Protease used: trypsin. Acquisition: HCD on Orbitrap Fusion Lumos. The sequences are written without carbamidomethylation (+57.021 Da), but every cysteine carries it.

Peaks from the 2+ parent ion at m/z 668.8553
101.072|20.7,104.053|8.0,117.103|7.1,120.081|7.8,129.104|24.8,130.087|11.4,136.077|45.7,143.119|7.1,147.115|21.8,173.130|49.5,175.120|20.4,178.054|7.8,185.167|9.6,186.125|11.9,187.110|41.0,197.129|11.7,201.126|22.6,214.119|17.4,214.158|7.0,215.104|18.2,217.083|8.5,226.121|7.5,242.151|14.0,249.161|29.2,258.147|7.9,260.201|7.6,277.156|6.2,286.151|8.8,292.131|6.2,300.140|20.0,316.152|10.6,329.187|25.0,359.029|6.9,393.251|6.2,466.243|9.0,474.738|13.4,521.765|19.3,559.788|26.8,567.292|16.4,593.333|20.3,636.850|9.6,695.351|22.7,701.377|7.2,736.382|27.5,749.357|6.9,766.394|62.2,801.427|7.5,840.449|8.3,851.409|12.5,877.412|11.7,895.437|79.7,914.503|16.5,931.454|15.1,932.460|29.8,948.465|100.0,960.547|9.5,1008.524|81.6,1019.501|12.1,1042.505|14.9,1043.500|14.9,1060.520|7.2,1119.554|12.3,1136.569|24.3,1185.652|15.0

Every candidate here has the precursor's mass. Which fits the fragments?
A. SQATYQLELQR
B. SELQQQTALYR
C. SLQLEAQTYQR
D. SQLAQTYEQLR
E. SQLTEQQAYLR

C, i.e. SLQLEAQTYQR.

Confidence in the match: high, 99%
What each peak is: 1008.52 y_8; 895.44 y_7; 766.39 y_6; 173.13 a_2; 136.08 Imm-Y; 559.79 y_9-H2O^2+; 329.19 b_3; 1136.57 y_9; 695.35 y_5; 201.13 b_2; 101.07 Imm-Q; 175.12 y_1; 567.29 y_4; 242.15 internal-LQ; 1119.55 y_9-NH3; 877.41 y_7-H2O; 466.24 y_3; 286.15 y_2-NH3; 214.16 internal-LQ-CO; 749.36 y_6-NH3; 292.13 internal-YQ